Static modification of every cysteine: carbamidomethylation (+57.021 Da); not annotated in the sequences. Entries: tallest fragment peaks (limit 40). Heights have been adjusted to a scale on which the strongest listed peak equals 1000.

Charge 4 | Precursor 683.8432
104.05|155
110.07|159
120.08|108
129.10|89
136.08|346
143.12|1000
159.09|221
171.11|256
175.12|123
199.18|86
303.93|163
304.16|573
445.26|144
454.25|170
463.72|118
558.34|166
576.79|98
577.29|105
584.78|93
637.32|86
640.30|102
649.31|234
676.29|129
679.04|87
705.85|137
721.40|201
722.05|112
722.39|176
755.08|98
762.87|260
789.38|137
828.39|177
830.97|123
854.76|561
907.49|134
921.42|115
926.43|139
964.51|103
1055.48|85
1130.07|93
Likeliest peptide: GLPPLHIYWMNIELEHIEQDER (99%)
Molecular formula: C124H186N32O36S
Monoisotopic mass: 2731.3428 Da
Matched intensity: 75%
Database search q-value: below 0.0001
Observed mass: 2731.344 Da
Annotation:
175.12 → y_1
304.16 → y_2
676.29 → y_5
789.38 → y_6
926.43 → y_7
463.72 → y_7 2+
1055.48 → y_8
584.78 → y_9 2+
649.31 → y_10 2+
705.85 → y_11 2+
762.87 → y_12 2+
828.39 → y_13 2+
921.42 → y_14 2+
854.76 → y_20 3+
171.11 → b_2
640.30 → y_10-H2O 2+
143.12 → a_2
445.26 → PPLH internal
558.34 → PPLHI internal
721.40 → PPLHIY internal
104.05 → immonium M
110.07 → immonium H
136.08 → immonium Y
159.09 → immonium W

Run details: Sample from Mus musculus. MTBE/MeOH/NH4Cl extraction; protein pellet lysed in urea, reduced, alkylated, trypsin digested, C18 desalted; nanoLC Q Exactive HF-X, DDA, positive mode. Recorded for this sample: genotype: wild type; health: healthy. Protease: trypsin. The spectra come from Q Exactive HF-X, and fragmentation was by HCD.